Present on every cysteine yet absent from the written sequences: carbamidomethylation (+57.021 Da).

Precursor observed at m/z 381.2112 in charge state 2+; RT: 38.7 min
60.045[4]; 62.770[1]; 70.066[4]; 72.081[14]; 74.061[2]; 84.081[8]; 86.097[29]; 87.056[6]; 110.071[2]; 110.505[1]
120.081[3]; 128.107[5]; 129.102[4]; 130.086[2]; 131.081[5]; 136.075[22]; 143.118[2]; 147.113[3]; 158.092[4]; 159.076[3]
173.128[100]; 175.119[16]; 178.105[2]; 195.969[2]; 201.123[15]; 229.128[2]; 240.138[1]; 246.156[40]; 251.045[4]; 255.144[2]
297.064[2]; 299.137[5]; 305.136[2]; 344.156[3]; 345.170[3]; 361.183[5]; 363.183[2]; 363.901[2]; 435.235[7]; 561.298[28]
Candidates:
  SISIDAR | firm
PTMs: none
Chemical formula: C31H56N10O12
Monoisotopic mass: 760.4079 Da
Precursor mass error: -0.1 ppm
Matched intensity: 67%
Cleavages seen: 4 of 6
Protein: Phosphorylated protein phosphatase (BATR1942_05675, A0ABN3Z7X7)
Assigned peaks:
60.045	a1
86.097	imm L/I
158.092	y1-NH3
173.128	a2
175.119	y1
201.123	b2
229.128	y2-NH3
246.156	y2
344.156	y3-NH3
361.183	y3
561.298	y5

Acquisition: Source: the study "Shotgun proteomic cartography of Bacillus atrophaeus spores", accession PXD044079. Source organism: Bacillus atrophaeus ATCC 9372. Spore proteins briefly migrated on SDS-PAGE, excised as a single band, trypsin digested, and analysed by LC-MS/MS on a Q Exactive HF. Protein cleavage by trypsin. Data were collected on Q Exactive HF.